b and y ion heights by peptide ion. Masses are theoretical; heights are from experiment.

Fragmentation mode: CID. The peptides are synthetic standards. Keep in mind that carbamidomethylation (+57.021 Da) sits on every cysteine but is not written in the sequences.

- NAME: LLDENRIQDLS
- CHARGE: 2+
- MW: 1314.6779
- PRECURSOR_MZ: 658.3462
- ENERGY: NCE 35
# Product m/z;rel. int.;ion
219.1339;2;y2
227.1754;5;b2
334.1609;3;y3
342.2024;5;b3
371.1981;2;b6(2+)
427.7402;2;b7(2+)
462.2195;10;y4
471.2449;4;b4
491.7694;7;b8(2+)
545.2622;6;y9(2+)
549.2829;77;b9(2+)
575.3035;8;y5
585.2878;3;b5
601.8042;11;y10(2+)
605.8250;100;b10(2+)
731.4046;3;y6
741.3890;9;b6
845.4476;5;y7
854.4730;26;b7
974.4902;3;y8
982.5316;30;b8
1089.5171;14;y9
1097.5586;20;b9

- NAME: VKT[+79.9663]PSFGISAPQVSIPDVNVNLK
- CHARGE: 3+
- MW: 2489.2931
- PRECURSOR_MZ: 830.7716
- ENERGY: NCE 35
# Product m/z;rel. int.;ion
374.2398;1;y3
449.7533;7;y8(2+)
506.2374;1;b4
587.3511;2;y5
647.3156;6;b12(2+)
686.4196;4;y6
696.8498;3;b13(2+)
711.9012;15;y13(2+)
740.3379;6;b6
747.4197;14;y14(2+)
790.9358;1;y15(2+)
797.3593;16;b7
801.4465;3;y7
898.4993;100;y8
910.4434;4;b8
952.4819;1;b18(2+)
997.4754;2;b9
1011.5833;4;y9
1041.5652;2;y20(2+)
1068.5126;6;b10
1098.6154;12;y10
1165.5653;1;b11
1172.6011;1;b22(2+)
1197.6837;3;y11
1592.8083;1;b15

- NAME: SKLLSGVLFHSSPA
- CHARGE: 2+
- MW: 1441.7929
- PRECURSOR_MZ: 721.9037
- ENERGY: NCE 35
# Product m/z;rel. int.;ion
216.1343;5;b2
274.1397;6;y3
329.2183;11;b3
343.2158;1;b7(2+)
361.1718;4;y4
379.6952;1;y7(2+)
399.7578;2;b8(2+)
442.3024;30;b4
457.7402;2;y9(2+)
473.2920;2;b9(2+)
498.2307;24;y5
501.2562;3;y10(2+)
529.3344;16;b5
541.8215;8;b10(2+)
557.7982;6;y11(2+)
585.3375;12;b11(2+)
586.3559;10;b6
614.3402;10;y12(2+)
628.8535;42;b12(2+)
645.2991;40;y6
677.3799;60;b13(2+)
678.3877;69;y13(2+)
685.4243;66;b7
758.3832;43;y7
798.5084;38;b8
857.4516;14;y8
914.4730;44;y9
945.5768;35;b9
1001.5051;76;y10
1082.6357;30;b10
1114.5891;38;y11
1169.6677;23;b11
1227.6732;38;y12
1256.6997;100;b12

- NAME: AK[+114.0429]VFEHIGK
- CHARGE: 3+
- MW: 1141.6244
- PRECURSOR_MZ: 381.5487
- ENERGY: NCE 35
# Product m/z;rel. int.;ion
147.1128;5;y1
204.1343;9;y2
227.6423;14;y4(2+)
292.1635;2;y5(2+)
314.1823;18;b2
317.2183;21;y3
345.1845;3;b5(2+)
365.6978;27;y6(2+)
413.2507;23;b3
415.2320;100;y7(2+)
454.2773;17;y4
470.2560;71;b7(2+)
498.7667;5;b8(2+)
536.3009;15;y8(2+)
560.3191;4;b4
583.3198;20;y5
689.3617;4;b5
730.3882;11;y6
826.4206;2;b6
829.4567;7;y7